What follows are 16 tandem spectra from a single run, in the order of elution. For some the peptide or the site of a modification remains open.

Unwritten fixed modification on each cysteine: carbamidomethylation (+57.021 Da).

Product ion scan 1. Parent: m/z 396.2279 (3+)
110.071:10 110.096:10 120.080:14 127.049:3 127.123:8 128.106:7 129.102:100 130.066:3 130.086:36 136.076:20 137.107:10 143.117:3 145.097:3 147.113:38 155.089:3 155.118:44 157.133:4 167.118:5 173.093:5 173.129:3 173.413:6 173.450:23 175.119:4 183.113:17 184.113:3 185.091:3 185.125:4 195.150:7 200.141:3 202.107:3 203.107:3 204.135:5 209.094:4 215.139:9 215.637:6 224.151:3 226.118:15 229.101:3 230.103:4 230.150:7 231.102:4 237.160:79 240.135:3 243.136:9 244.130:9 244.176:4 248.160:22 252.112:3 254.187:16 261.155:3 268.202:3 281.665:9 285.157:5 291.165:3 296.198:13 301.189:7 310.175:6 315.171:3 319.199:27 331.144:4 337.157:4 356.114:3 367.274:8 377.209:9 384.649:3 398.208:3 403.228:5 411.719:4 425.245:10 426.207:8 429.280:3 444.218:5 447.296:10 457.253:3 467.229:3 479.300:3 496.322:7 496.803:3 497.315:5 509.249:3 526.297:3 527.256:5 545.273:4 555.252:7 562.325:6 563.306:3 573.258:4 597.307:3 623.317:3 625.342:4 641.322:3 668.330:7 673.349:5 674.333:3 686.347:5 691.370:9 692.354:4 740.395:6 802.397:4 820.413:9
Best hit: (+26)-VKIEEDKATK [85%]
Protein's organism: Fusobacterium nucleatum
Peak identities: 129.102 -> y_1-18, 237.160 -> b_2-17, 147.113 -> y_1, 130.086 -> y_1-17, 319.199 -> y_3, 248.160 -> y_2, 254.187 -> b_2, 447.296 -> y_4, 281.665 -> y_5^2+, 820.413 -> y_7, 691.370 -> y_6, 367.274 -> b_3, 301.189 -> y_3-18, 230.150 -> y_2-18, 496.322 -> b_4, 562.325 -> y_5, 740.395 -> b_6, 215.637 -> y_4-17^2+, 673.349 -> y_6-18, 802.397 -> y_7-18, 315.171 -> internal DKA, 674.333 -> y_6-17, 224.151 -> y_4^2+, 429.280 -> y_4-18

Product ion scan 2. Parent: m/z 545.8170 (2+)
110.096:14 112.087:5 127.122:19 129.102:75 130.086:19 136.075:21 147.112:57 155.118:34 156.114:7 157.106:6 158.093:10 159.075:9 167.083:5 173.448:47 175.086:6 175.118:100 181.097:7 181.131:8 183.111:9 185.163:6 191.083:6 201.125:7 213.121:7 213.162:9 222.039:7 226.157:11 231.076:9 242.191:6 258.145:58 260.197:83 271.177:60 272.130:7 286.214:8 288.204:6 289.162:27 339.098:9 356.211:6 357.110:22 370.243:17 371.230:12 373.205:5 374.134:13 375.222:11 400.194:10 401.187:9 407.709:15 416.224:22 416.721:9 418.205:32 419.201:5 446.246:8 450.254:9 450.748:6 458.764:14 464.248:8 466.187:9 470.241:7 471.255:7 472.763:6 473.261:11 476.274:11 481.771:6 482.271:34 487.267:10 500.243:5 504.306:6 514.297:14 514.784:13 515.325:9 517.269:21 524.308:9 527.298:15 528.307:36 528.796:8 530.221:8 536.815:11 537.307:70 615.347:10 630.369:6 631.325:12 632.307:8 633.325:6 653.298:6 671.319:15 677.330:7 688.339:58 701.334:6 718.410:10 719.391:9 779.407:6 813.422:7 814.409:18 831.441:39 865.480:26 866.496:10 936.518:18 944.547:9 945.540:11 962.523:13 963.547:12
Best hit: (+26)-KAFNKTDLK [80%]
Peak identities: 260.197 -> y_2, 129.102 -> y_1-18, 537.307 -> precursor-17^2+, 147.112 -> y_1, 831.441 -> b_7, 155.118 -> b_1, 865.480 -> y_7, 416.224 -> b_7^2+, 127.122 -> a_1, 130.086 -> y_1-17, 936.518 -> y_8, 814.409 -> b_7-17, 407.709 -> b_7-17^2+, 536.815 -> precursor-18^2+, 375.222 -> y_3, 476.274 -> y_4, 226.157 -> b_2, 718.410 -> y_6, 487.267 -> b_4, 464.248 -> b_8-17^2+, 470.241 -> b_4-17, 813.422 -> b_7-18, 472.763 -> b_8^2+

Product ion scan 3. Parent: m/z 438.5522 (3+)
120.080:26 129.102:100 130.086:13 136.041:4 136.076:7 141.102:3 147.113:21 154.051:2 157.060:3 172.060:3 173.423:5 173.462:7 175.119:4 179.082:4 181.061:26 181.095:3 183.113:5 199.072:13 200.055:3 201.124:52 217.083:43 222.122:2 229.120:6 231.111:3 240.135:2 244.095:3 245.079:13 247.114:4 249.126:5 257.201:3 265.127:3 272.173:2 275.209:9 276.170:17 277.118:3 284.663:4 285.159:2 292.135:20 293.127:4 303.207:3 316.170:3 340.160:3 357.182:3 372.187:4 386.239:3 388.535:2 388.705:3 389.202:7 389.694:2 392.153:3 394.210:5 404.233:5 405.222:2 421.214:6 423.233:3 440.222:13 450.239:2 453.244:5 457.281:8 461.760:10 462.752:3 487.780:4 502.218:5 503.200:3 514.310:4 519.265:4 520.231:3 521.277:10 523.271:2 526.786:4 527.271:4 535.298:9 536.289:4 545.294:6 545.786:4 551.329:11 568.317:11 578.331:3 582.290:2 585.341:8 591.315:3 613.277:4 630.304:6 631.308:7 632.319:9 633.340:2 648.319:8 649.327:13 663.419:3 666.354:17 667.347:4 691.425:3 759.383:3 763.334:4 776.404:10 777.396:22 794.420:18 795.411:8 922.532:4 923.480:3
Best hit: DEFKQDLM(diox)KK [90%]
Protein's organism: Fusobacterium nucleatum
Peak identities: 129.102 -> y_1-18, 217.083 -> a_2, 120.080 -> imm. F, 777.396 -> y_6-17, 147.113 -> y_1, 794.420 -> y_6, 666.354 -> y_5, 276.170 -> y_4^2+, 245.079 -> b_2, 649.327 -> y_5-17, 130.086 -> y_1-17, 551.329 -> y_4, 776.404 -> y_6-18, 461.760 -> y_7^2+, 535.298 -> y_8^2+, 275.209 -> y_2, 389.202 -> y_6-17^2+, 421.214 -> y_3-17, 630.304 -> b_5-18, 404.233 -> internal FKQ, 453.244 -> y_7-17^2+, 519.265 -> internal FKQD, 526.786 -> y_8-17^2+, 763.334 -> b_6, 257.201 -> y_2-18, 520.231 -> b_8^2+, 357.182 -> internal QDL, 392.153 -> b_3, 388.705 -> y_6-18^2+, 591.315 -> y_9-17^2+, 405.222 -> internal LM(diox)K

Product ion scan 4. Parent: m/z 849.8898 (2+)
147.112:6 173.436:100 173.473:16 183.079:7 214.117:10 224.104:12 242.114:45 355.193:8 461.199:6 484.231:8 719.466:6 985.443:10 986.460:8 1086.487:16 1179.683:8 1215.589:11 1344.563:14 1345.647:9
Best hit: (ac)-AQIEETTSDYDKEK [35%]
Peak identities: 242.114 -> b_2, 1086.487 -> y_9, 1344.563 -> y_11, 224.104 -> b_2-18, 985.443 -> y_8, 214.117 -> a_2, 355.193 -> b_3, 484.231 -> b_4, 147.112 -> y_1

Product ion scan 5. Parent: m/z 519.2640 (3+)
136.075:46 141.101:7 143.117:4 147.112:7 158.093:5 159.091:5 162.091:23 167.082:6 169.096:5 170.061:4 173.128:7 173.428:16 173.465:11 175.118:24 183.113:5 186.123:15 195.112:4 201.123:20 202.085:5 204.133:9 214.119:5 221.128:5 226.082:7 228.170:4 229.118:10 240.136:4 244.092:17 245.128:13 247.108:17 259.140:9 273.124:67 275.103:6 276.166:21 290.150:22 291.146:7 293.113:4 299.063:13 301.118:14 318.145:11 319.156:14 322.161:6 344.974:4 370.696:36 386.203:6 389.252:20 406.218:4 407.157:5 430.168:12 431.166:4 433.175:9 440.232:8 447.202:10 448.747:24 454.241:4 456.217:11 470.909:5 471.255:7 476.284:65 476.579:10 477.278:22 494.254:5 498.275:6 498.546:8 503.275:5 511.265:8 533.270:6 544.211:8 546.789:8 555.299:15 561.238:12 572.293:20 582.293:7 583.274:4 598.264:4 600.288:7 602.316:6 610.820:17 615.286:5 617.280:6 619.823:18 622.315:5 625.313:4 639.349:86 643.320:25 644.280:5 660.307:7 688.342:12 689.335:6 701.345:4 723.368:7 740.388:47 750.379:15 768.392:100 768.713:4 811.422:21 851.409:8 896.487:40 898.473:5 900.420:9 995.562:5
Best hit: (+26)-QYENVKEYSLTR [85%]
Protein's organism: Fusobacterium nucleatum
Peak identities: 768.392 -> y_6, 639.349 -> y_5, 476.284 -> y_4, 136.075 -> imm. Y, 896.487 -> y_7, 175.118 -> y_1, 448.747 -> y_7^2+, 290.150 -> a_2, 276.166 -> y_2, 389.252 -> y_3, 201.123 -> internal SL, 619.823 -> y_10^2+, 610.820 -> y_10-18^2+, 244.092 -> internal EN, 750.379 -> y_6-18, 555.299 -> y_9^2+, 186.123 -> y_3-18^2+, 301.118 -> b_2-17, 430.168 -> b_3-17, 561.238 -> b_4, 318.145 -> b_2, 259.140 -> y_2-17, 900.420 -> b_7-17, 544.211 -> b_4-17, 440.232 -> y_7-17^2+, 546.789 -> y_9-17^2+, 173.128 -> internal SL-28, 471.255 -> internal ENVK, 660.307 -> b_5, 226.082 -> internal EN-18, 275.103 -> internal YE-18, 498.275 -> y_8^2+, 158.093 -> y_1-17, 995.562 -> y_8, 214.119 -> internal NV, 183.113 -> internal SL-18, 622.315 -> y_5-17, 407.157 -> internal YEN, 701.345 -> y_11^2+, 228.170 -> internal VK, 293.113 -> internal YE

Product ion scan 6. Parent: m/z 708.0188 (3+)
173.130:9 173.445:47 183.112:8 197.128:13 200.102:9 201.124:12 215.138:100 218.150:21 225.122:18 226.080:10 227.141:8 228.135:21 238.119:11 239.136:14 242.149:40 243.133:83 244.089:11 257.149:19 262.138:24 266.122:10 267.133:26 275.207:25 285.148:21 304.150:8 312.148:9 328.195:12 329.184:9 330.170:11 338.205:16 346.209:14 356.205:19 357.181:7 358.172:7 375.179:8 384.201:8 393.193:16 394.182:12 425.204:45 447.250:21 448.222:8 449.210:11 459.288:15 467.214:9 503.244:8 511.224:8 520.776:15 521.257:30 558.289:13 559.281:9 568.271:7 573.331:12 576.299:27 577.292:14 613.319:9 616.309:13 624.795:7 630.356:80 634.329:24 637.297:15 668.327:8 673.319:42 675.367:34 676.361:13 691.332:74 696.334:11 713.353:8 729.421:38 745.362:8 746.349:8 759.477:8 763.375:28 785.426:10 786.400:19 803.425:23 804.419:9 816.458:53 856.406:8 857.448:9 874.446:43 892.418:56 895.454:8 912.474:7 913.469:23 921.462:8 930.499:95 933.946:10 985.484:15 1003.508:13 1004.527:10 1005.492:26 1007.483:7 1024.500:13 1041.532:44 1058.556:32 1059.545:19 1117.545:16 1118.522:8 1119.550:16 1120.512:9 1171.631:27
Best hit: (ac)-NVHQLEELNEAQVEGDKK [70%]
Peak identities: 892.418 -> b_7, 874.446 -> y_8, 675.367 -> y_6, 521.257 -> b_4, 763.375 -> b_6, 576.299 -> y_5, 1005.492 -> b_8, 275.207 -> y_2, 634.329 -> b_5, 803.425 -> y_7, 228.135 -> a_2, 447.250 -> y_4, 786.400 -> y_7-17, 1117.545 -> y_10, 393.193 -> b_3, 1119.550 -> b_9, 985.484 -> y_9-18, 577.292 -> y_15^3+, 616.309 -> b_5-18, 558.289 -> y_5-18, 1003.508 -> y_9, 238.119 -> b_2-18, 933.946 -> y_16^2+, 785.426 -> y_7-18, 329.184 -> y_6-18^2+, 559.281 -> y_10^2+, 857.448 -> y_8-17, 745.362 -> b_6-18, 746.349 -> b_6-17, 503.244 -> b_8^2+, 375.179 -> b_3-18, 624.795 -> b_10^2+

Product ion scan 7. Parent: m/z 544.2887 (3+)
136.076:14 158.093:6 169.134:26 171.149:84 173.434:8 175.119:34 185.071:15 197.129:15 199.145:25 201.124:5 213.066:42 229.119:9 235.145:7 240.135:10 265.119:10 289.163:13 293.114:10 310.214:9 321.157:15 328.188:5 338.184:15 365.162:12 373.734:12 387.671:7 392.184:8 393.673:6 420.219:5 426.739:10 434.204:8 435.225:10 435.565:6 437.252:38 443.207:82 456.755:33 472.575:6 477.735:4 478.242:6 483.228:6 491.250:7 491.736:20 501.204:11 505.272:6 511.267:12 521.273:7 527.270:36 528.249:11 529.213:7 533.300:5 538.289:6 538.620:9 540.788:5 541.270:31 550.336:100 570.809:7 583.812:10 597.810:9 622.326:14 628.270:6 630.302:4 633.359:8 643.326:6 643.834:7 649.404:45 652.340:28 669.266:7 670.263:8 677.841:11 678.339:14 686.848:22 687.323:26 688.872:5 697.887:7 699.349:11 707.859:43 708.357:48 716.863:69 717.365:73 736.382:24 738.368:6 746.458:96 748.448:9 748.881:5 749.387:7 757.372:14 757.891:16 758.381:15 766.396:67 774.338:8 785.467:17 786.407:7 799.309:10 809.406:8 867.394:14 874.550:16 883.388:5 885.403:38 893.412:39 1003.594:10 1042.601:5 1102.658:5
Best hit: unidentified

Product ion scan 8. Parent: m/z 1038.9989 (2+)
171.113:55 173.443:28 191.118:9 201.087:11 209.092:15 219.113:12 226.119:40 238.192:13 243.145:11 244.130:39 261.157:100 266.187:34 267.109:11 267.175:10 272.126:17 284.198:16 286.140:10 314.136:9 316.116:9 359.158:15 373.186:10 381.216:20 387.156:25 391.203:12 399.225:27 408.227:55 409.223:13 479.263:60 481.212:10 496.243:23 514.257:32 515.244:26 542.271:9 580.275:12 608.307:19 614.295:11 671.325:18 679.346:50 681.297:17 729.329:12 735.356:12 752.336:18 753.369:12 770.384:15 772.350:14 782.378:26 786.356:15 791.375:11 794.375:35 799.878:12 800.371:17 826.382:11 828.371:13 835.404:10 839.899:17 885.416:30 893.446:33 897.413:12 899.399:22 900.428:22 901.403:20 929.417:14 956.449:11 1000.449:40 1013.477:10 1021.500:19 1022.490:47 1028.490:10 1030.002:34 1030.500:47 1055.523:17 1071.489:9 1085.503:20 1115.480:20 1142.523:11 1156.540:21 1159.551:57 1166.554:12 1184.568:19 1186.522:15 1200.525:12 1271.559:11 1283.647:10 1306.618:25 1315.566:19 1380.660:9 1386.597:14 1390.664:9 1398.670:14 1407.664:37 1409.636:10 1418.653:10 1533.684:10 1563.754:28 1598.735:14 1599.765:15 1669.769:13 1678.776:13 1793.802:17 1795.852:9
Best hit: (carb)-LKDNGVTFHEVDAEAFNK [80%]
Peak identities: 261.157 -> y_2, 479.263 -> y_4, 1159.551 -> y_10, 408.227 -> y_3, 679.346 -> y_6, 1022.490 -> y_9, 1030.500 -> precursor-17^2+, 244.130 -> y_2-17, 1407.664 -> y_12, 794.375 -> y_7, 1030.002 -> precursor-18^2+, 893.446 -> y_8, 514.257 -> b_4, 1563.754 -> y_14, 782.378 -> y_14^2+, 1306.618 -> y_11, 387.156 -> internal DAEA, 900.428 -> b_16-17^2+, 1184.568 -> b_10, 608.307 -> y_5, 272.126 -> internal AEA, 1055.523 -> b_9, 1398.670 -> b_12, 1598.735 -> b_14, 1669.769 -> b_15, 219.113 -> internal AF, 1166.554 -> b_10-18, 735.356 -> b_13^2+, 391.203 -> y_3-17, 799.878 -> b_14^2+, 580.275 -> y_10^2+, 243.145 -> y_2-18, 267.109 -> internal HE, 1142.523 -> y_10-17, 201.087 -> internal AE, 791.375 -> b_14-17^2+, 826.382 -> b_15-18^2+, 1283.647 -> b_11, 286.140 -> internal VDA, 835.404 -> b_15^2+, 191.118 -> internal AF-28, 1380.660 -> b_12-18, 316.116 -> internal DAE

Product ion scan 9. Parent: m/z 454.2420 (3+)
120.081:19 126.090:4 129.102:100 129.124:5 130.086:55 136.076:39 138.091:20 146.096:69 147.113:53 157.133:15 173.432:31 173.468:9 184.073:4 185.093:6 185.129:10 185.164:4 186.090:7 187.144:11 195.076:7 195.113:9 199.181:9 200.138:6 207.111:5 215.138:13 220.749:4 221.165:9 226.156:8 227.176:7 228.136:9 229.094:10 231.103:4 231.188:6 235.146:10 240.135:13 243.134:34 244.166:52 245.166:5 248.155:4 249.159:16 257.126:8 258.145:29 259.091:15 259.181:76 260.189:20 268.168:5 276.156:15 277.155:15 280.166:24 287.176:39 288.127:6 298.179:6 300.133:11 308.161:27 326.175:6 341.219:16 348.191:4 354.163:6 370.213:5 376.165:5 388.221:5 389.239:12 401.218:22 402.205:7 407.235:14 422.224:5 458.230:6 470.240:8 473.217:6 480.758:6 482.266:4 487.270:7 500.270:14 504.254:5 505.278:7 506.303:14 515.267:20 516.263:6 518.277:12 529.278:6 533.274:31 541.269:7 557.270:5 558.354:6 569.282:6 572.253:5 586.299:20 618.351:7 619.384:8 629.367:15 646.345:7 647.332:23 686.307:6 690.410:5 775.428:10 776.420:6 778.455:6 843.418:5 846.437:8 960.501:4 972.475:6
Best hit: (+26)-IFNNAKEELEK [90%]
Protein's organism: Fusobacterium nucleatum
Peak identities: 129.102 -> y_1-18, 259.181 -> a_2, 130.086 -> y_1-17, 147.113 -> y_1, 287.176 -> b_2, 258.145 -> y_2-18, 647.332 -> y_5, 401.218 -> b_3, 515.267 -> b_4, 586.299 -> b_5, 120.081 -> imm. F, 276.156 -> y_2, 500.270 -> y_4-18, 389.239 -> y_3, 518.277 -> y_4, 300.133 -> internal NNA, 775.428 -> y_6, 487.270 -> a_4, 569.282 -> b_5-17, 480.758 -> y_8^2+, 972.475 -> b_8, 376.165 -> internal FNN, 388.221 -> y_6^2+, 422.224 -> b_7^2+, 960.501 -> y_8

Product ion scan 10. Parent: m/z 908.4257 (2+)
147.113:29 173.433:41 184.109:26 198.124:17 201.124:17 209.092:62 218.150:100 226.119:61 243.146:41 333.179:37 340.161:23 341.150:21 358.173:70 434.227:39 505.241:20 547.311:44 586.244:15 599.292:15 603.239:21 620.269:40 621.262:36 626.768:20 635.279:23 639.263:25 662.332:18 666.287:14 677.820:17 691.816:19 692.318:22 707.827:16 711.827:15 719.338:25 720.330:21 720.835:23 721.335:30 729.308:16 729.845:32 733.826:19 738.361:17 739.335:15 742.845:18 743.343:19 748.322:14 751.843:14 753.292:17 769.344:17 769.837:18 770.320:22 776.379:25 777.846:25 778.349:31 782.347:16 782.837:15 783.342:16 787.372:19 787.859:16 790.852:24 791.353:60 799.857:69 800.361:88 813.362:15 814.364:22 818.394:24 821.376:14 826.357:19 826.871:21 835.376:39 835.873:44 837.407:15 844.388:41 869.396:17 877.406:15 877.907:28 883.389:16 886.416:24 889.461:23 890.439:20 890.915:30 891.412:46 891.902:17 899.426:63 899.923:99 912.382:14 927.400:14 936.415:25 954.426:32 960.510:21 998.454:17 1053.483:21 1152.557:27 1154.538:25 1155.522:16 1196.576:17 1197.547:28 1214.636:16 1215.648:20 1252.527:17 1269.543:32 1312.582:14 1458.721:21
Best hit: no confident match

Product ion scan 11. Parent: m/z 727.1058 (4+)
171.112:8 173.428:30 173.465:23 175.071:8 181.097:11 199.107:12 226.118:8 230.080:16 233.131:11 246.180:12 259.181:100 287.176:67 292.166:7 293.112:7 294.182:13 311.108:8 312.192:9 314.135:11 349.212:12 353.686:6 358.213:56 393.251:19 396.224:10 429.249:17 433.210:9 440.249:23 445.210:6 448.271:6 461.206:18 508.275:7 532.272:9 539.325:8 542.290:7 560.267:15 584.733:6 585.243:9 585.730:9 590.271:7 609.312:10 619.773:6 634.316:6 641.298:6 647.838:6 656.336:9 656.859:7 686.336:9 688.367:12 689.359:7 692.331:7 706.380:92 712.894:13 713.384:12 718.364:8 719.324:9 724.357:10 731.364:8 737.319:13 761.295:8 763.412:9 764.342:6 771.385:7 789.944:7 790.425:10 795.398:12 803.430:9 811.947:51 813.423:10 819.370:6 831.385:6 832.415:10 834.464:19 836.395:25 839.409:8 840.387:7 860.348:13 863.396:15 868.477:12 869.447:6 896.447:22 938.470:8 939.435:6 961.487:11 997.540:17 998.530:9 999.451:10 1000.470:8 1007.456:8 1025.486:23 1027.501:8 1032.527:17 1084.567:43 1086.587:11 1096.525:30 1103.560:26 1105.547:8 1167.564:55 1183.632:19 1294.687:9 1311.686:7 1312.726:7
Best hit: DSNKYEVYM(ox)LPTLQVSYKPTDFVK + an aluminium ion in place of three protons (+23.958 Da) (site open) [90%]
Protein's organism: Fusobacterium nucleatum
Peak identities: 706.380 -> y_6, 811.947 -> y_14^2+, 1084.567 -> y_9, 440.249 -> internal PTLQ, 1183.632 -> y_10, 393.251 -> y_3, 834.464 -> y_7, 461.206 -> internal PTDF, 997.540 -> y_8, 560.267 -> internal PTDFV, 712.894 -> y_12^2+, 860.348 -> b_7, 294.182 -> internal LPT-18, 688.367 -> y_6-18, 868.477 -> y_15^2+, 246.180 -> y_2, 314.135 -> internal PTD, 609.312 -> y_5, 312.192 -> internal LPT, 803.430 -> y_14-17^2+, 585.730 -> b_9^2+, 763.412 -> y_13^2+, 1294.687 -> y_11-17, 175.071 -> a_2, 508.275 -> y_4, 1311.686 -> y_11, 689.359 -> y_6-17, 353.686 -> y_6^2+, 647.838 -> y_11-17^2+, 445.210 -> b_4

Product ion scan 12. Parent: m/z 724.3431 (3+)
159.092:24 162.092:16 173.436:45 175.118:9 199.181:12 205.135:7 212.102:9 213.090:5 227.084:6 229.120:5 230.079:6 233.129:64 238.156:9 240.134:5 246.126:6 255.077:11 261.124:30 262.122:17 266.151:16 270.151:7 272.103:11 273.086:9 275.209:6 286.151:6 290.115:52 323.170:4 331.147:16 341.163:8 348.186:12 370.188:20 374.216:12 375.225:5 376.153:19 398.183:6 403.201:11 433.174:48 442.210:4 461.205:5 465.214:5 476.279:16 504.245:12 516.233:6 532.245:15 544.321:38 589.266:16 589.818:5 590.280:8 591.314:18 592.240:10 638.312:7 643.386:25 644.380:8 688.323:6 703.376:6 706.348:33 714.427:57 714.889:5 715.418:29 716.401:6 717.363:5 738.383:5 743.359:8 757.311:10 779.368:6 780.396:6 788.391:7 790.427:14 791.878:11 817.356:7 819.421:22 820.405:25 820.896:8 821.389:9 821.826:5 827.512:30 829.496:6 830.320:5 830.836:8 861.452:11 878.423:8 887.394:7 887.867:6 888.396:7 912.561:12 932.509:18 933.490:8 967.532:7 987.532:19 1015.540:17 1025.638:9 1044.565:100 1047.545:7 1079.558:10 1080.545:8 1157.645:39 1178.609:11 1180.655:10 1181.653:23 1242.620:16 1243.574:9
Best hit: (+26)-YADGVGPGWYM(ox)LIDDKNSK [90%]
Protein's organism: Fusobacterium nucleatum
Peak identities: 233.129 -> a_2, 433.174 -> b_4, 706.348 -> y_6, 261.124 -> b_2, 820.405 -> y_14^2+, 159.092 -> imm. W, 819.421 -> y_7, 376.153 -> b_3, 591.314 -> y_5, 932.509 -> y_8, 162.092 -> a_1, 589.266 -> b_6, 476.279 -> y_4, 1242.620 -> y_10, 532.245 -> b_5, 504.245 -> a_5, 348.186 -> y_3, 374.216 -> internal M(ox)LI, 791.878 -> y_13^2+, 1178.609 -> y_10-64, 1079.558 -> y_9, 743.359 -> y_12^2+, 341.163 -> internal PGW, 398.183 -> internal GPGW, 688.323 -> y_6-18

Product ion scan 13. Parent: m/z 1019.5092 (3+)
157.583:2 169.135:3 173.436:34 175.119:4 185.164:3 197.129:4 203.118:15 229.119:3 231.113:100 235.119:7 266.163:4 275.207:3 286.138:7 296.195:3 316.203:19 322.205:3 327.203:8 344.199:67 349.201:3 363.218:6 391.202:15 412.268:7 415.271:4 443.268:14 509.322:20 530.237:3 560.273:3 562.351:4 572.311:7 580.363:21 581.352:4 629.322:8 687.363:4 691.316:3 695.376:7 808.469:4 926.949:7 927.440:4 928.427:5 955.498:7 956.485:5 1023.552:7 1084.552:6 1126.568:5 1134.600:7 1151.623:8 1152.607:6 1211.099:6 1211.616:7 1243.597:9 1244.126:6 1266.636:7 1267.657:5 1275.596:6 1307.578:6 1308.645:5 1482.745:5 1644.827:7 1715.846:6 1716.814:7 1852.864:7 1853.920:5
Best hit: (+26)-FGIVEGLM(ox)TTIHAYTNDQNTLDAPHKK [90%]
Protein's organism: Fusobacterium nucleatum
Peak identities: 231.113 -> b_2, 344.199 -> b_3, 580.363 -> y_5, 509.322 -> y_4, 316.203 -> a_3, 203.118 -> a_2, 443.268 -> b_4, 629.322 -> b_6, 1151.623 -> y_10, 1134.600 -> y_10-17, 695.376 -> y_6, 1644.827 -> y_14, 926.949 -> y_16^2+, 412.268 -> y_3, 572.311 -> b_5, 1266.636 -> y_11, 1852.864 -> y_16, 286.138 -> internal VEG, 235.119 -> internal PH, 1023.552 -> y_9, 1715.846 -> y_15, 1084.552 -> y_19^2+, 363.218 -> internal PHK, 808.469 -> y_7, 415.271 -> a_4, 266.163 -> internal HK, 275.207 -> y_2, 229.119 -> internal VE

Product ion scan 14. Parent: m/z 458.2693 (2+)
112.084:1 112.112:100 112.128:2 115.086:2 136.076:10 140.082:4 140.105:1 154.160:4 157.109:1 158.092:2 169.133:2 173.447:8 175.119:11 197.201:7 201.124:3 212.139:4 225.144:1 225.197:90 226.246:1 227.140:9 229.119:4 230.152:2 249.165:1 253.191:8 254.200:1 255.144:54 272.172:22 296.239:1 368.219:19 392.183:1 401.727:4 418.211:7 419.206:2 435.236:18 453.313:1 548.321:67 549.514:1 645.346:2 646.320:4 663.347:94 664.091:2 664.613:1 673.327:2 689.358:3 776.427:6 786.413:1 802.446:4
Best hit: (+26)-LLDLYPR [80%]
Peak identities: 112.112 -> a_1, 663.347 -> y_5, 225.197 -> a_2, 548.321 -> y_4, 255.144 -> y_2-17, 272.172 -> y_2, 368.219 -> b_3, 435.236 -> y_3, 175.119 -> y_1, 136.076 -> imm. Y, 253.191 -> b_2, 418.211 -> y_3-17, 776.427 -> y_6, 229.119 -> internal LD, 646.320 -> y_5-17, 201.124 -> internal LD-28, 158.092 -> y_1-17, 140.105 -> b_1, 157.109 -> y_1-18, 392.183 -> internal DLY

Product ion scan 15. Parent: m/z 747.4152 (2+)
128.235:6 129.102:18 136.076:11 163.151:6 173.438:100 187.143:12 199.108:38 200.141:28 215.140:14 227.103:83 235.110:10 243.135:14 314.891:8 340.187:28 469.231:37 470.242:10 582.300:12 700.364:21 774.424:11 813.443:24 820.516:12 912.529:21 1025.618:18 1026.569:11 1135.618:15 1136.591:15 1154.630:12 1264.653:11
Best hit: (+26)-EALELVISHLTDK [90%]
Protein's organism: Fusobacterium nucleatum
Peak identities: 227.103 -> b_2, 199.108 -> a_2, 469.231 -> b_4, 340.187 -> b_3, 813.443 -> y_7, 912.529 -> y_8, 700.364 -> y_6, 1025.618 -> y_9, 129.102 -> y_1-18, 215.140 -> internal LT, 243.135 -> internal LE, 187.143 -> internal LT-28, 1154.630 -> y_10

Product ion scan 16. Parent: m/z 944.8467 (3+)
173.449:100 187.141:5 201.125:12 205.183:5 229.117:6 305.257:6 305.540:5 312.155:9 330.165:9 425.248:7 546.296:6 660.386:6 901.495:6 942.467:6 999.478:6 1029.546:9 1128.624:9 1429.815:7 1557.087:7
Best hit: DITLTSSELIDTLSTLVQEIIEEIR via the M+1 peak [90%]
Protein's organism: Fusobacterium nucleatum
Peak identities: 201.125 -> a_2, 312.155 -> b_3-18, 1128.624 -> y_9, 1029.546 -> y_8, 330.165 -> b_3, 1429.815 -> y_12, 942.467 -> b_9-18, 546.296 -> y_4, 901.495 -> y_7, 229.117 -> b_2

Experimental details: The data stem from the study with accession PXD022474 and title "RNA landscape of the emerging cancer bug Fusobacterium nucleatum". The material is from Fusobacterium nucleatum subsp. nucleatum ATCC 23726. Enzymatic digestion was performed using trypsin. Fragmentation: HCD; instrument: Orbitrap Fusion.